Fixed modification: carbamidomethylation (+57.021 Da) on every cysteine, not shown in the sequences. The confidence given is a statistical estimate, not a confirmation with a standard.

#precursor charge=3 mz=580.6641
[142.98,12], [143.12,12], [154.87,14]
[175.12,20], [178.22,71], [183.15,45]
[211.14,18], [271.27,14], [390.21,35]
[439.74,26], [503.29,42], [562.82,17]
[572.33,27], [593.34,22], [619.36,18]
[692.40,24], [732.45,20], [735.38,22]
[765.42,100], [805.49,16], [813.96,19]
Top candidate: LPPLRALDDFVLGSAR, 90%
Molecular formula: C79H130N22O22
Calculated monoisotopic mass: 1738.9730 Da
Error: -1.5 ppm
Protein: PRA1 family protein 2 (PRAF2, O60831)
Protein positions: 6-21
Organism: Homo sapiens
Ions assigned: 175.12 y1+; 183.15 a2+; 211.14 b2+; 390.21 y4+; 503.29 y5+; 765.42 y14++; 813.96 y15++

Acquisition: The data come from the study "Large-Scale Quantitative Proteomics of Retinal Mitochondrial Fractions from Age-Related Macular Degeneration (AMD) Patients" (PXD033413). The biological material was derived from Homo sapiens. Sample details: material: retinal pigment epithelium, organelle-enriched fraction; clinical group: no AMD (Minnesota Grading System stage 1). The digesting enzyme was trypsin. The data come from Orbitrap Fusion Lumos.